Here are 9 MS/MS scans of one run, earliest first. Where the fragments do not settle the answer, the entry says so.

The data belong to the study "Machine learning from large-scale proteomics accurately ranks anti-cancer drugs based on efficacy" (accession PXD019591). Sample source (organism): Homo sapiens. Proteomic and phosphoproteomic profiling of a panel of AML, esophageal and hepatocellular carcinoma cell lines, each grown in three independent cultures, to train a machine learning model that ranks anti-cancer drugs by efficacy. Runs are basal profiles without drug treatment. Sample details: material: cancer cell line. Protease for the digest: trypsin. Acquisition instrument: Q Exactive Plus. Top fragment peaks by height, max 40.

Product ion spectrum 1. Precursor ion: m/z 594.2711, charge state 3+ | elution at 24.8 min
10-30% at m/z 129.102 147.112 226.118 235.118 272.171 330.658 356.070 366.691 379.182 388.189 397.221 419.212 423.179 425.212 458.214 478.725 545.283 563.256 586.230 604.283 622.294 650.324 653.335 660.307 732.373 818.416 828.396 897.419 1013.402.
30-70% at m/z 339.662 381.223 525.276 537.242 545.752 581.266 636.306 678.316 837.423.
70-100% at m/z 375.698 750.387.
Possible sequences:
1. SSLHSS[Phospho]PPASPQGSPHK (0.80)
2. SSLHS[Phospho]SPPASPQGSPHK (0.15)
The doubt is over which residue is modified.
From protein: Rap guanine nucleotide exchange factor 6 (RAPGEF6, Q8TEU7) | Location: 1232-1248
Identified fragments under the best match: 129.10 y1-H2O, 147.11 y1, 226.12 y4-NH3++, 235.12 internal PH, 339.66 b7-H3PO4++, 366.69 y7-H2O++, 375.70 y7++, 381.22 y3, 388.19 b8-H3PO4++, 397.22 a4, 419.21 y8++, 425.21 b4, 525.28 y5, 581.27 b6-H3PO4, 604.28 internal PQGSPH, 636.31 y6-NH3, 653.34 y6, 678.32 b7-H3PO4, 732.37 y7-H2O, 750.39 y7, 837.42 y8, 1013.40 b10-H2O

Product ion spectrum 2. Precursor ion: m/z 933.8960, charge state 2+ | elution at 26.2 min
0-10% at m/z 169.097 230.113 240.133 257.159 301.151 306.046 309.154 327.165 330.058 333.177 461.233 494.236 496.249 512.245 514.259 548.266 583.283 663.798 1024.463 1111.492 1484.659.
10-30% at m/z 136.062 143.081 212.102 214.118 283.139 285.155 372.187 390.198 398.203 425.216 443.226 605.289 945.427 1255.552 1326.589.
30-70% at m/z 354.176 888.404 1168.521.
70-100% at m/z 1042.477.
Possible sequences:
1. AAAASAASGS[Phospho]PGPGEGSAGGEK (0.95)
Share of listed intensity explained: 85% | From protein: Transcription intermediary factor 1-beta (TRIM28, Q13263) | Location: 10-31
Identified fragments: 143.08 b2, 212.10 internal GPG, 214.12 b3, 230.11 internal AAS, 257.16 a4, 285.16 b4, 301.15 internal AAAS, 309.15 internal PGPG, 333.18 y3, 354.18 b5-H2O, 372.19 b5, 390.20 y4, 425.22 b6-H2O, 443.23 b6, 461.23 y5, 496.25 b7-H2O, 514.26 b7, 548.27 y6, 583.28 b8-H2O, 605.29 y7, 663.80 y16-H3PO4++, 888.40 y10, 945.43 y11, 1024.46 y12-H2O, 1042.48 y12, 1111.49 y13-H3PO4, 1168.52 y14-H3PO4, 1255.55 y15-H3PO4, 1326.59 y16-H3PO4, 1484.66 y18-H3PO4

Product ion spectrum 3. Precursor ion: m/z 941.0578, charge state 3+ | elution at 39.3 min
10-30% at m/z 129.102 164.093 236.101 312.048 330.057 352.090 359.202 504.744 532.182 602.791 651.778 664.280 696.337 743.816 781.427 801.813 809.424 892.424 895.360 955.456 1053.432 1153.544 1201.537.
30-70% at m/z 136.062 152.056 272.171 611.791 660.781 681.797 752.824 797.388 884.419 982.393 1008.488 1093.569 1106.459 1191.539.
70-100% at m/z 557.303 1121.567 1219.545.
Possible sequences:
1. ATAS[Phospho]PRPSSGNIPSS[Phospho]PTASGGGS[Phospho]PTSPR (0.80)
2. ATAS[Phospho]PRPSSGNIPS[Phospho]SPTASGGGS[Phospho]PTSPR (0.05)
The doubt is over which residue is modified.
From protein: Bridging integrator 2 (BIN2, Q9UBW5) | Location: 422-449
Identified fragments under the best match: 272.17 y2, 352.09 internal PSS[Phospho], 359.20 y3, 504.74 b11-H3PO4++, 557.30 y5, 660.78 y14-H3PO4++, 664.28 b6, 752.82 y16-H3PO4++, 797.39 y9-H3PO4, 801.81 y16++, 884.42 y10-H3PO4, 895.36 y9, 955.46 y11-H3PO4, 982.39 y10, 1008.49 b11-H3PO4, 1053.43 y11, 1106.46 b11, 1121.57 b12-H3PO4, 1153.54 y13-H3PO4, 1201.54 b12-H2O, 1219.55 b12

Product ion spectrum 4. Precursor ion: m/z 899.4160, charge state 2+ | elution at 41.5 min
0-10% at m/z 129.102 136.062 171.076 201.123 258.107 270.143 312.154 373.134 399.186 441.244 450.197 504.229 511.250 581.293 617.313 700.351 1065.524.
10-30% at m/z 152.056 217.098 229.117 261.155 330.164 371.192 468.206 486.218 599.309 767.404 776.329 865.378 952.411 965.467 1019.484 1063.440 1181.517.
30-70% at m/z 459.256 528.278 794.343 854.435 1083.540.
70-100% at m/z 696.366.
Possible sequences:
1. LDTSSLTQSAPAS[Phospho]PTNK (0.99)
Share of listed intensity explained: 70% | From protein: Regulatory-associated protein of mTOR (RPTOR, Q8N122) | Location: 851-867
Identified fragments: 129.10 y1-H2O, 201.12 a2, 229.12 b2, 261.16 y2, 312.15 b3-H2O, 330.16 b3, 399.19 b4-H2O, 441.24 y4-H2O, 459.26 y4, 486.22 b5-H2O, 504.23 b5, 528.28 y5-H3PO4, 617.31 b6, 696.37 y7-H3PO4, 700.35 b7-H2O, 767.40 y8-H3PO4, 776.33 y7-H2O, 794.34 y7, 854.44 y9-H3PO4, 865.38 y8, 952.41 y9, 1063.44 y10-NH3, 1181.52 y11

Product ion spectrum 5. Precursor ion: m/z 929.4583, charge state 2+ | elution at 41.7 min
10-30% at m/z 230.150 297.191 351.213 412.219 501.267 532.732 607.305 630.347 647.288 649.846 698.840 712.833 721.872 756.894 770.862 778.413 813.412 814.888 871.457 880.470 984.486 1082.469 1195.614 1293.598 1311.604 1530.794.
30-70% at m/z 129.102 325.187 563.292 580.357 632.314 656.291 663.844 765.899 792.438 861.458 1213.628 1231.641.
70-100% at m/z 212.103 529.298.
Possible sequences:
1. TKPPRPDS[Phospho]PATTPNISV (0.98)
Share of listed intensity explained: 59% | From protein: ETS-related transcription factor Elf-1 (ELF1, P32519) | Location: 180-196
Identified fragments: 212.10 internal PN, 230.15 b2, 325.19 internal PNI, 351.21 internal PPR, 412.22 internal PNIS, 529.30 y5, 563.29 internal PPRPD, 580.36 b5, 630.35 y6, 721.87 b14-H3PO4++, 765.90 y15-H3PO4++, 770.86 b14++, 778.41 b15-H3PO4++, 792.44 b7, 814.89 y15++, 861.46 b8-H3PO4, 880.47 p-H3PO4++, 1231.64 b12-H3PO4, 1311.60 b12-H2O, 1530.79 y15-H3PO4

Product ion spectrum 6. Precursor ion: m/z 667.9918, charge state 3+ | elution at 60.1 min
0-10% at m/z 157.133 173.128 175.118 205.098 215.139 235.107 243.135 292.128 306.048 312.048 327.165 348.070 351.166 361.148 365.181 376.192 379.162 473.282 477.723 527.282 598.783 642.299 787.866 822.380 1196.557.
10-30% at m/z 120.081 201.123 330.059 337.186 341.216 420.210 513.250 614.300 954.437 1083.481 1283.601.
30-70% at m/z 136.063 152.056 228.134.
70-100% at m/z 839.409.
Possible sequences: none found

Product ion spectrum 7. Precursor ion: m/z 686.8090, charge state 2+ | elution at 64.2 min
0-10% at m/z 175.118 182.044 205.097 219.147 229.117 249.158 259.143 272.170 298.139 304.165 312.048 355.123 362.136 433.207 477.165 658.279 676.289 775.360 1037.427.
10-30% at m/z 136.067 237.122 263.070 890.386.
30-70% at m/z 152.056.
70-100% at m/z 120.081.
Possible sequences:
1. FGVEQDVDM[Oxidation]VFA (0.99)
Share of listed intensity explained: 73% | From protein: Pyruvate kinase PKM (PKM, P14618) | Location: 231-242
Identified fragments: 120.08 imm F, 205.10 b2, 229.12 internal VE, 237.12 y2, 263.07 internal DM[Oxidation], 304.17 b3, 362.14 internal VDM[Oxidation], 433.21 b4, 477.17 internal DVDM[Oxidation], 658.28 b6-H2O, 676.29 b6, 775.36 b7, 890.39 b8, 1037.43 b9

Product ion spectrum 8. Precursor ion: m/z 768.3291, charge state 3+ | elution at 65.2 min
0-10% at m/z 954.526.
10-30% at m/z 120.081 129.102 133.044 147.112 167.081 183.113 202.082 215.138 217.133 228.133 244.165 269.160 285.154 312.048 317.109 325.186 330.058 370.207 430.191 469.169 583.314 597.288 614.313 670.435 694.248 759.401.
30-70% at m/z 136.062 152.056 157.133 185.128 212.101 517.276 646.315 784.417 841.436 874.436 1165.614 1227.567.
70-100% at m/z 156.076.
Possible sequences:
1. LAINSDLC[Carbamidomethyl]C[Carbamidomethyl]S[Phospho]SQDLEFTLH (0.60)
2. LAINSDLC[Carbamidomethyl]C[Carbamidomethyl]SS[Phospho]QDLEFTLH (0.40)
The doubt is over which residue is modified.
From protein: Protein phosphatase 1 regulatory subunit 3D (PPP1R3D, O95685) | Location: 135-153
Identified fragments under the best match: 120.08 imm F, 156.08 y1, 157.13 a2, 185.13 b2, 202.08 internal NS, 215.14 internal TL, 228.13 internal IN, 269.16 y2, 317.11 internal NSD, 370.21 y3, 430.19 internal INSD, 517.28 y4, 597.29 b6-NH3, 614.31 b6, 646.32 y5, 759.40 y6, 874.44 y7

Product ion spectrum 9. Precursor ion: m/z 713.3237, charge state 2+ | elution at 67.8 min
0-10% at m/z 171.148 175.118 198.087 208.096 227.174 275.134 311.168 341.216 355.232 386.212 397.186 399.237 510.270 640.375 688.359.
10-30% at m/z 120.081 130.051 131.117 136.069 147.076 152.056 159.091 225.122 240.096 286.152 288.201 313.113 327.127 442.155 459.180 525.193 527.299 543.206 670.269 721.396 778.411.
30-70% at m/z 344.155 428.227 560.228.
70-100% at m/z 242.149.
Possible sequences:
1. LQWVLQTDS[Phospho]QQ (0.95)
Share of listed intensity explained: 59% | From protein: Leucine-rich repeat-containing protein 59 (LRRC59, Q96AG4) | Location: 297-307
Identified fragments: 130.05 y1-NH3, 147.08 y1, 159.09 imm W, 225.12 b2-NH3, 242.15 b2, 275.13 y2, 286.15 internal WV, 341.22 internal VLQ, 344.16 y3-H3PO4, 399.24 internal WVL, 428.23 b3, 459.18 y4-H3PO4, 510.27 b4-NH3, 527.30 b4, 560.23 y5-H3PO4, 640.38 b5